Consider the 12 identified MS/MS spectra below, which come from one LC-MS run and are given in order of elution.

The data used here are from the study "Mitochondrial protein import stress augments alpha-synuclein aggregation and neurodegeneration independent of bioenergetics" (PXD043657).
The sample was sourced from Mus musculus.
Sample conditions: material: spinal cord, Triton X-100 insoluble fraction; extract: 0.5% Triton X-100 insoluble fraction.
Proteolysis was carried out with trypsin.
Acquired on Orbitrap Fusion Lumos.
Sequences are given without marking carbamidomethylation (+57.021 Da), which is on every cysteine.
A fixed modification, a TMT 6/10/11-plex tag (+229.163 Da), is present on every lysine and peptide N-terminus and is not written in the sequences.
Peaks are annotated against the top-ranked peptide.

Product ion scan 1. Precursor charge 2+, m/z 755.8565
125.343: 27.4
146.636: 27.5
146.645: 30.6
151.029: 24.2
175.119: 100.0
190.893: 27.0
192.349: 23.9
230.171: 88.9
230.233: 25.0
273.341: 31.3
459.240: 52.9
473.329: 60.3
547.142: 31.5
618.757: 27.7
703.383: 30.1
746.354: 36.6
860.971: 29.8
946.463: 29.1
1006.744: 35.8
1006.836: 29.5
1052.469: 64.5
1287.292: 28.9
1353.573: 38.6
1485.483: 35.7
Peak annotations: 175.119 = y1; 1052.469 = y9; 459.240 = b2; 746.354 = b5; 946.463 = b7; 230.171 = tag ion
First choice: NDGTETVCTER, fairly high
Mods: only the fixed ones
Elemental formula: C56[13C]4H100N17[15N]O25S
Bond coverage: 4 of 10
Source protein: General transcription factor 3C polypeptide 5 (Gtf3c5, Q8R2T8)
Organism: Mus musculus
Precursor neutral mass: 1509.698 Da
Order not shown by the fragments: N1-D2, G3-E5, T6-V7, C8-E10

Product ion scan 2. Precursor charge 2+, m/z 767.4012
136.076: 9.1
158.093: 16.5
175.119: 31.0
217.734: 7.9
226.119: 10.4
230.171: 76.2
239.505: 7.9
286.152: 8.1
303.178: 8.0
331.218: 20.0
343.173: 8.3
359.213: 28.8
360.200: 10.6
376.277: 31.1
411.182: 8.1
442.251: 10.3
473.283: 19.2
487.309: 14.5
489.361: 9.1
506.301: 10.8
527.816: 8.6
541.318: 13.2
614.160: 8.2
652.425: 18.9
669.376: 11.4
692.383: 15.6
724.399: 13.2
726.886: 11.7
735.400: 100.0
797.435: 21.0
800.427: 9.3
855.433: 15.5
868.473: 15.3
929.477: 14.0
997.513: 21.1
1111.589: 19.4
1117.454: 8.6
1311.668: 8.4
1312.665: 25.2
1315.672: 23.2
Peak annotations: 175.119 = y1; 303.178 = y2; 360.200 = y3; 473.283 = y4; 929.477 = y8; 359.213 = b1; 158.093 = y1-17; 286.152 = y2-17; 343.173 = y3-17; 1111.589 = y10-64; 442.251 = b2-64; 541.318 = b3-64; 669.376 = b4-64; 797.435 = b5-64; 868.473 = b6-64; 997.513 = b7-64; 331.218 = a1; 735.400 = prec-64(2+); 230.171 = tag ion
First choice: EM[+15.9949]VQQAELGQR, high
Mods: oxidation on M2
Elemental formula: C60[13C]4H109N18[15N]O22S
Bond coverage: 6 of 10
Source protein: Potassium/sodium hyperpolarization-activated cyclic nucleotide-gated channel 2 (Hcn2, O88703)
Organism: Mus musculus
Precursor neutral mass: 1532.788 Da
Order not shown by the fragments: M2-V3, Q4-E7

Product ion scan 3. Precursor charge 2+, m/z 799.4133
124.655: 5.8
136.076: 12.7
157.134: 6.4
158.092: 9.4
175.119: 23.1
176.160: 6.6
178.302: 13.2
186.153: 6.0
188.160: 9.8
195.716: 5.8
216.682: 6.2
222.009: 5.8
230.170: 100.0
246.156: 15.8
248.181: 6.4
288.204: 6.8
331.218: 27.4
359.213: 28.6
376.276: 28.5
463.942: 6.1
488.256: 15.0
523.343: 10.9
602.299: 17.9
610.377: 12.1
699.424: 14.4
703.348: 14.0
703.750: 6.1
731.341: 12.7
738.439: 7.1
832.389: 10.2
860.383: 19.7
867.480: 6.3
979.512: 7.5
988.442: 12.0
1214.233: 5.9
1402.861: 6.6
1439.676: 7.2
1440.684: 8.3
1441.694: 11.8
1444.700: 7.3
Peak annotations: 376.276 = y1; 523.343 = y2; 610.377 = y3; 738.439 = y4; 867.480 = y5; 359.213 = b1; 488.256 = b2; 602.299 = b3; 731.341 = b4; 860.383 = b5; 988.442 = b6; 331.218 = a1; 703.348 = a4; 832.389 = a5; 230.170 = tag ion
First choice: EENEEQSFK, high
Mods: only the fixed ones
Elemental formula: C63[13C]8H110N14[15N]2O25
Bond coverage: 8 of 8
Source protein: Kinesin family member 13B (Kif13b, A0A286YCV9)
Organism: Mus musculus
Precursor neutral mass: 1596.812 Da
Order not shown by the fragments: none

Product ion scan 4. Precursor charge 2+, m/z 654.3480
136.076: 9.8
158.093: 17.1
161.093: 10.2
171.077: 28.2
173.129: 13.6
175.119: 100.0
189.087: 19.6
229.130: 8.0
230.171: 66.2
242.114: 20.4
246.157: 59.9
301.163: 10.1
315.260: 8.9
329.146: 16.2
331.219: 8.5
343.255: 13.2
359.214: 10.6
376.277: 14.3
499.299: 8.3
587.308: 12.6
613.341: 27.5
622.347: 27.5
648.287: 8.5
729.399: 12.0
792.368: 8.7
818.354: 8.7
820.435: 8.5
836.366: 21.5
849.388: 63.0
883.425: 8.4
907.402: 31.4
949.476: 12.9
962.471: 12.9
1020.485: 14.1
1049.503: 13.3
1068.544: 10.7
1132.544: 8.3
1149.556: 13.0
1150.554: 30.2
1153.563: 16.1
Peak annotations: 175.119 = y1; 820.435 = y7; 949.476 = y8; 359.214 = b1; 648.287 = b3; 836.366 = b5; 907.402 = b6; 1020.485 = b7; 158.093 = y1-17; 818.354 = b5-18; 331.219 = a1; 230.171 = tag ion
First choice: EECSTALLR, high
Mods: only the fixed ones
Elemental formula: C51[13C]4H95N14[15N]O19S
Bond coverage: 7 of 8
Source protein: Trafficking protein particle complex subunit 10 (Trappc10, Q3TLI0)
Organism: Mus musculus
Precursor neutral mass: 1306.681 Da
Order not shown by the fragments: S4-T5

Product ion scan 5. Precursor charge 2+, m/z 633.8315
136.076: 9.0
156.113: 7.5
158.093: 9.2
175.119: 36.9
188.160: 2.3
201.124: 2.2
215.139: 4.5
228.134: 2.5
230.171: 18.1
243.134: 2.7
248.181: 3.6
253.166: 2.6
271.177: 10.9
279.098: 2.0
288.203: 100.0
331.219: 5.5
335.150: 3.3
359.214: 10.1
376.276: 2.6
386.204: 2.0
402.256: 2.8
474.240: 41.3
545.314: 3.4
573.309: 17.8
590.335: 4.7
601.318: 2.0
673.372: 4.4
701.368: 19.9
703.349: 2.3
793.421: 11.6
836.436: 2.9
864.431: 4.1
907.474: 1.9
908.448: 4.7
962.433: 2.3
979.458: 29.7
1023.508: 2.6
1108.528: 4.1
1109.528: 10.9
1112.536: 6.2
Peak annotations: 175.119 = y1; 288.203 = y2; 793.421 = y6; 908.448 = y7; 359.214 = b1; 474.240 = b2; 573.309 = b3; 701.368 = b4; 864.431 = b5; 979.458 = b6; 158.093 = y1-17; 271.177 = y2-17; 386.204 = y3-17; 962.433 = b6-17; 331.219 = a1; 545.314 = a3; 673.372 = a4; 836.436 = a5; 228.134 = int(VQ); 279.098 = int(YD); 136.076 = imm Y; 230.171 = tag ion
First choice: EDVQYDLR, high
Mods: only the fixed ones
Elemental formula: C52[13C]4H88N13[15N]O19
Bond coverage: 7 of 7
Source protein: Phosphatidylinositol 4-phosphate 5-kinase type-1 gamma (Pip5k1c, O70161)
Organism: Mus musculus
Precursor neutral mass: 1265.648 Da
Order not shown by the fragments: none

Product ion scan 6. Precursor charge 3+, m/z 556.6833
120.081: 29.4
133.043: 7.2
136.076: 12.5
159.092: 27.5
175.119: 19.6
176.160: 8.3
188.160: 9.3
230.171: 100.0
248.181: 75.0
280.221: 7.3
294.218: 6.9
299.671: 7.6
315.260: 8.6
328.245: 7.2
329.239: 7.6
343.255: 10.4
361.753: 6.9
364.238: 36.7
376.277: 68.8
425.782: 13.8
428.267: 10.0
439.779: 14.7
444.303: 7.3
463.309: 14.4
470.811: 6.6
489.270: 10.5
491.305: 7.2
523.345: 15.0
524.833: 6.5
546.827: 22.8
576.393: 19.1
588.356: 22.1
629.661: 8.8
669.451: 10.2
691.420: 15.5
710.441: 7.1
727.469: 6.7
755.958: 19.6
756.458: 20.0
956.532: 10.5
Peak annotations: 376.277 = y1; 463.309 = y2; 576.393 = y3; 691.420 = y4; 294.218 = b1(2+); 439.779 = b3(2+); 546.827 = b5(2+); 136.076 = imm Y; 230.171 = tag ion
First choice: KYQVDLSK, high
Mods: only the fixed ones
Elemental formula: C68[13C]12H133N14[15N]3O20
Bond coverage: 6 of 7
Source protein: Sodium/potassium-transporting ATPase subunit alpha-2 (Atp1a2, Q6PIE5)
Organism: Mus musculus
Precursor neutral mass: 1667.028 Da
Order not shown by the fragments: Y2-Q3

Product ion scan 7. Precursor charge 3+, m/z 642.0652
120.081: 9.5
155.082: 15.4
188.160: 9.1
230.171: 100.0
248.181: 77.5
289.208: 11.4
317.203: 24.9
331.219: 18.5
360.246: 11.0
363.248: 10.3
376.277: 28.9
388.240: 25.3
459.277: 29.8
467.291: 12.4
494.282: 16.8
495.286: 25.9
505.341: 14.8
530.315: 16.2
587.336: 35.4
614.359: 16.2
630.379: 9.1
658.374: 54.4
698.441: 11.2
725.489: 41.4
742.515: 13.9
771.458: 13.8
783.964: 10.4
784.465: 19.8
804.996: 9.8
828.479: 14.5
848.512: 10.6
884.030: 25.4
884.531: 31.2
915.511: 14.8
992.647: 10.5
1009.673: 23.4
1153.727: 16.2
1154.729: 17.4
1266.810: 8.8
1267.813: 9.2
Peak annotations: 376.277 = y1; 742.515 = y4; 1009.673 = y7; 505.341 = y7(2+); 1153.727 = y9; 1266.810 = y10; 317.203 = b1; 388.240 = b2; 459.277 = b3; 530.315 = b4; 587.336 = b5; 658.374 = b6; 771.458 = b7; 828.479 = b8; 915.511 = b9; 725.489 = y4-17; 363.248 = y4-17(2+); 992.647 = y7-17; 289.208 = a1; 360.246 = a2; 630.379 = a6; 155.082 = int(PG); 230.171 = tag ion; 1154.729 = y9 iso1; 1267.813 = y10 iso1
First choice: SAAAGALGSPGLPLRK, high
Mods: only the fixed ones
Elemental formula: C80[13C]8H152N22[15N]2O23
Bond coverage: 11 of 15
Source protein: Liprin-alpha-3 (Ppfia3, P60469)
Organism: Mus musculus
Precursor neutral mass: 1923.174 Da
Order not shown by the fragments: P10-L12, P13-R15

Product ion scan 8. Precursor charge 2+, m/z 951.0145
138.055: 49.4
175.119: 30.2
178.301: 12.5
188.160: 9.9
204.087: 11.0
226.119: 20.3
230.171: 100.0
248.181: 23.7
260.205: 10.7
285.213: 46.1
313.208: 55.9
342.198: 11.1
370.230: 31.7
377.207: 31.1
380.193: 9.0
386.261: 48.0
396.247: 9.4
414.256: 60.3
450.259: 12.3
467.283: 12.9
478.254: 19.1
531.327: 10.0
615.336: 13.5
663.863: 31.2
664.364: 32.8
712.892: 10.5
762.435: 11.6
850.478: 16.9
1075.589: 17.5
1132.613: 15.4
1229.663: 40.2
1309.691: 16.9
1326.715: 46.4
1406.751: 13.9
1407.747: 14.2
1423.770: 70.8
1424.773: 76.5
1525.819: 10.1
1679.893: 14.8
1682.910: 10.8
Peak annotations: 175.119 = y1; 531.327 = y5; 850.478 = y8; 1075.589 = y10; 1132.613 = y11; 1229.663 = y12; 615.336 = y12(2+); 1326.715 = y13; 663.863 = y13(2+); 1423.770 = y14; 377.207 = b1; 478.254 = b2; 1309.691 = y13-17; 1406.751 = y14-17; 414.256 = b2-64; 762.435 = b6-64; 450.259 = a2; 380.193 = int(PGPQ); 230.171 = tag ion; 664.364 = y13(2+) iso1; 1407.747 = y14-17 iso1; 1424.773 = y14 iso1
First choice: M[+15.9949]TPPPGPQYGVGSVLR, high
Mods: oxidation on M1
Elemental formula: C82[13C]4H138N21[15N]O24S
Bond coverage: 9 of 15
Source protein: Protein piccolo (Pclo, Q9QYX7)
Organism: Mus musculus
Precursor neutral mass: 1900.014 Da
Order not shown by the fragments: P7-Q8, Y9-V11, G12-L15

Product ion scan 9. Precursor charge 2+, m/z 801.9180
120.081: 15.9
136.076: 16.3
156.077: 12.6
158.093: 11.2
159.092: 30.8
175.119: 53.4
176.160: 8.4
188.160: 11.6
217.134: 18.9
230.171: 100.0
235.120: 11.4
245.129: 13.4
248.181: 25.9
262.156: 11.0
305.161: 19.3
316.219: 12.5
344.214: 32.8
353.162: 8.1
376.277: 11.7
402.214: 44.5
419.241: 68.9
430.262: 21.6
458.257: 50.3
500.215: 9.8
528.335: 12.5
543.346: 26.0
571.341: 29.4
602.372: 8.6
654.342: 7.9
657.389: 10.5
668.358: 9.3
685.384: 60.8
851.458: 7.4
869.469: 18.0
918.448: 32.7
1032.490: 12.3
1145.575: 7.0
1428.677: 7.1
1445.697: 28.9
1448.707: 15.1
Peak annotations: 175.119 = y1; 419.241 = y3; 918.448 = y7; 1032.490 = y8; 1145.575 = y9; 344.214 = b1; 458.257 = b2; 571.341 = b3; 685.384 = b4; 869.469 = b6; 158.093 = y1-17; 305.161 = y2-17; 402.214 = y3-17; 668.358 = b4-17; 851.458 = b6-18; 316.219 = a1; 430.262 = a2; 543.346 = a3; 657.389 = a4; 217.134 = int(PF-28); 245.129 = int(PF); 500.215 = int(PSWE); 120.081 = imm F; 159.092 = imm W; 230.171 = tag ion
First choice: NNLNPSWEPFR, high
Mods: only the fixed ones
Elemental formula: C70[13C]4H108N19[15N]O20
Bond coverage: 7 of 10
Source protein: Copine-6 (Cpne6, Q9Z140)
Organism: Mus musculus
Precursor neutral mass: 1601.821 Da
Order not shown by the fragments: P5-S6, W7-E8, P9-F10

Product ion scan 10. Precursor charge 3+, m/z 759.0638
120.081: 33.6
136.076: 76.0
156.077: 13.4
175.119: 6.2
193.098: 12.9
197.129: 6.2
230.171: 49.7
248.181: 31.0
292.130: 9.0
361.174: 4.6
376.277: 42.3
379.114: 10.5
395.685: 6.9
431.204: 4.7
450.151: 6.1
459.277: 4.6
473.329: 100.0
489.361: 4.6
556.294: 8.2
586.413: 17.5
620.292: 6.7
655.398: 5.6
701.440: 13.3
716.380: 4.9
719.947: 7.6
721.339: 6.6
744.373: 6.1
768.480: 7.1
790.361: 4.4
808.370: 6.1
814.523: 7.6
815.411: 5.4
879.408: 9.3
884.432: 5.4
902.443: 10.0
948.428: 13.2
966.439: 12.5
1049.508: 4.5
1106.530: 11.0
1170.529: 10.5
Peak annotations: 376.277 = y1; 473.329 = y2; 586.413 = y3; 701.440 = y4; 814.523 = y5; 620.292 = b3; 721.339 = b4; 808.370 = b5; 879.408 = b6; 966.439 = b7; 1170.529 = b9; 556.294 = b3-64; 744.373 = b5-64; 790.361 = b5-18; 815.411 = b6-64; 902.443 = b7-64; 948.428 = b7-18; 1049.508 = b8-64; 1106.530 = b9-64; 292.130 = int(YQ); 120.081 = imm F; 136.076 = imm Y; 230.171 = tag ion
First choice: M[+15.9949]QDTSASFGYQLDLPK, high
Mods: oxidation on M1
Elemental formula: C95[13C]8H161N21[15N]2O32S
Bond coverage: 11 of 15
Source protein: Mitochondrial import receptor subunit TOM40 homolog (Tomm40, Q9QYA2)
Organism: Mus musculus
Precursor neutral mass: 2274.170 Da
Order not shown by the fragments: M1-D3, F8-G9, Y10-Q11

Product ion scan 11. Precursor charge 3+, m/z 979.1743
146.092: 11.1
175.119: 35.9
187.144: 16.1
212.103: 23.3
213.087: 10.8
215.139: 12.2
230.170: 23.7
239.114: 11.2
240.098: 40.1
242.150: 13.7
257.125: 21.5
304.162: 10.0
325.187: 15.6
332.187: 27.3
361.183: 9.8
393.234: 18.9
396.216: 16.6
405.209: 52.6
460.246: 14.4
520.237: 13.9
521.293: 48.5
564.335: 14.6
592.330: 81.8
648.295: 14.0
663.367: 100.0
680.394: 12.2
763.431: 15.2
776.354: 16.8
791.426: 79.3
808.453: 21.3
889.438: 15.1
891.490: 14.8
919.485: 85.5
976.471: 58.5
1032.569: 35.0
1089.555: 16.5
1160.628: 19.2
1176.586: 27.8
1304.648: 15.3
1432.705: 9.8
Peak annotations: 175.119 = y1; 304.162 = y2; 405.209 = y3; 520.237 = y4; 648.295 = y5; 776.354 = y6; 889.438 = y7; 976.471 = y8; 1089.555 = y9; 1176.586 = y10; 1304.648 = y11; 1432.705 = y12; 393.234 = b1; 521.293 = b2; 592.330 = b3; 663.367 = b4; 791.426 = b5; 919.485 = b6; 1032.569 = b7; 1160.628 = b8; 564.335 = a3; 763.431 = a5; 891.490 = a6; 187.144 = int(TL-28); 215.139 = int(TL); 242.150 = int(QL); 257.125 = int(QQ); 230.170 = tag ion
First choice: YQAAQQLQTLEQQSISLQQDTER, high
Mods: only the fixed ones
Elemental formula: C121[13C]4H204N35[15N]O45
Bond coverage: 20 of 22
Precursor neutral mass: 2934.501 Da
Order not shown by the fragments: T9-E11

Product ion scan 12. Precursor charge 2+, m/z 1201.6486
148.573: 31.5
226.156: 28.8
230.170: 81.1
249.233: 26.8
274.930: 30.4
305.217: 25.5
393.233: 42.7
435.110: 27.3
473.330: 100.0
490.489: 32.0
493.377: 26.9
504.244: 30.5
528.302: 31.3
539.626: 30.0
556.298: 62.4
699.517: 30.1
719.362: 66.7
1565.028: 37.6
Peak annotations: 473.330 = y2; 393.233 = b1; 556.298 = b2; 719.362 = b3; 528.302 = a2; 230.170 = tag ion
First choice: YYYWVINPADSSGIAPK, fairly high
Mods: only the fixed ones
Elemental formula: C109[13C]8H170N22[15N]2O30
Bond coverage: 4 of 16
Source protein: Neurobeachin (Nbea, Q9EPN1)
Organism: Mus musculus
Precursor neutral mass: 2401.283 Da
Order not shown by the fragments: W4-A15, P16-K17